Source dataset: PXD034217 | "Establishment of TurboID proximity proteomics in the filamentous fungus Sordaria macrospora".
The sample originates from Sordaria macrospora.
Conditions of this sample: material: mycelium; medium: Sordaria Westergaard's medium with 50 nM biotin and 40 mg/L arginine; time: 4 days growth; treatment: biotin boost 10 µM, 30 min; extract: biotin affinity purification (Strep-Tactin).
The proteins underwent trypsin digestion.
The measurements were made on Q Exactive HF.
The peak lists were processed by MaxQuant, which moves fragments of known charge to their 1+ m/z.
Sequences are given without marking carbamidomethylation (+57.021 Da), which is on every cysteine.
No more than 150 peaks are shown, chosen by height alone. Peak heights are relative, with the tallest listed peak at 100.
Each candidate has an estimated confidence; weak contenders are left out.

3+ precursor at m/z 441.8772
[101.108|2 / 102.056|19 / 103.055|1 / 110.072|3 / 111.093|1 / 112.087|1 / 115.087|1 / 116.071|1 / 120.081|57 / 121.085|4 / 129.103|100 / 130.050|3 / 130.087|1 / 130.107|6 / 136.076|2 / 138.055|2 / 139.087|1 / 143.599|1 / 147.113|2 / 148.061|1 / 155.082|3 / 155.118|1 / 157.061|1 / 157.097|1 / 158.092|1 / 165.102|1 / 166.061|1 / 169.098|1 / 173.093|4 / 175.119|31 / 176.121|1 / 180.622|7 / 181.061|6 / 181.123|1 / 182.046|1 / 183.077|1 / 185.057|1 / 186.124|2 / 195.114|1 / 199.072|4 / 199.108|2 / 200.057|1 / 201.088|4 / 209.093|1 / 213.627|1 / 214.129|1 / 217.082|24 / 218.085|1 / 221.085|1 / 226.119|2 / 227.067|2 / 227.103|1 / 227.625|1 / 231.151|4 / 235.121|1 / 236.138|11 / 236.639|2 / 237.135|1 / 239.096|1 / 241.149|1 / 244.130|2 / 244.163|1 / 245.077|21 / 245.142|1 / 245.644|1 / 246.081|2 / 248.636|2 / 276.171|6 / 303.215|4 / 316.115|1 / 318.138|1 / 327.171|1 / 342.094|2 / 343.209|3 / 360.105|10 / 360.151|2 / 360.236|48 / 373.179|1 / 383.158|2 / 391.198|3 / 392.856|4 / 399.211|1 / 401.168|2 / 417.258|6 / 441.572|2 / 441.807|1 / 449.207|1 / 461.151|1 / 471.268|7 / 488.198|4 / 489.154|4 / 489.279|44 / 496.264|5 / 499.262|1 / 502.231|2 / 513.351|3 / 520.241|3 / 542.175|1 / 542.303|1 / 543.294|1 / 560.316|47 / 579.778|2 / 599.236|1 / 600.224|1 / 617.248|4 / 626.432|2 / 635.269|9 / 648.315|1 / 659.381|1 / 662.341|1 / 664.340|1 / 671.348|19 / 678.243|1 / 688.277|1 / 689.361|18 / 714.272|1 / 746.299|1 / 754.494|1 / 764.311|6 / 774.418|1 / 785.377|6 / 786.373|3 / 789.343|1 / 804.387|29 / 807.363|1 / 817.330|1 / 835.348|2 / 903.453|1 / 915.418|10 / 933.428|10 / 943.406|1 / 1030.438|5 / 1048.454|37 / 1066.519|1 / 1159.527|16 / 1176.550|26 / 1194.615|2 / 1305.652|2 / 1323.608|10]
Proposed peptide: FKDEDEAEGKR [secure, 99%]
Modified residues: none; Chemical formula: C55H86N16O22; Calculated mass: 1322.6103 Da; Precursor mass error: -0.4 ppm; Share of listed intensity explained: 71%; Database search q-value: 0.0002; Protein match: Heat shock protein 70 (SMACR_08900, A0A8S8ZGZ7); Taxon: Sordaria macrospora; Observed mass: 1322.610 Da
Assignments:
- 120.08: F immonium
- 360.24: y3
- 560.32: y5
- 489.28: y4
- 1048.45: y9
- 175.12: y1
- 804.39: y7
- 1176.55: y10
- 217.08: internal DE-CO
- 245.08: internal DE
- 102.06: E immonium
- 671.35: y6-H2O
- 689.36: y6
- 1159.53: y10-NH3
- 236.14: y4-H2O(2+)
- 933.43: y8
- 915.42: y8-H2O
- 360.11: internal DED
- 635.27: b5
- 471.27: y4-H2O
- 180.62: y3(2+)
- 276.17: b2
- 764.31: b6
- 1030.44: y9-H2O
- 201.09: internal EA
- 392.86: y10(3+)
- 303.22: y2
- 121.09: F immonium iso1
- 173.09: internal EA-CO
- 488.20: internal KDED
- 343.21: y3-NH3
- 391.20: b3
- 520.24: b4
- 835.35: b7
- 342.09: internal DED-H2O
- 227.07: internal DE-H2O
- 502.23: b4-H2O
- 186.12: internal GK
- 246.08: internal DE iso1
- 244.13: internal KD
- 236.64: y4-H2O(2+) iso1
- 101.11: K immonium
- 579.78: y10-H2O(2+)
- 245.14: y4(2+)
- 316.12: internal DEA
- 543.29: y5-NH3
- 112.09: R-NH3 immonium
- 746.30: b6-H2O
- 542.30: y5-H2O
- 218.09: internal DE-CO iso1
- 158.09: y1-NH3
- 176.12: y1 iso1
- 183.08: internal EA-H2O
- 318.14: b5(2+)
- 143.60: y2-NH3(2+)
- 245.64: y4(2+) iso1
- 181.12: y3(2+) iso1
- 817.33: b7-H2O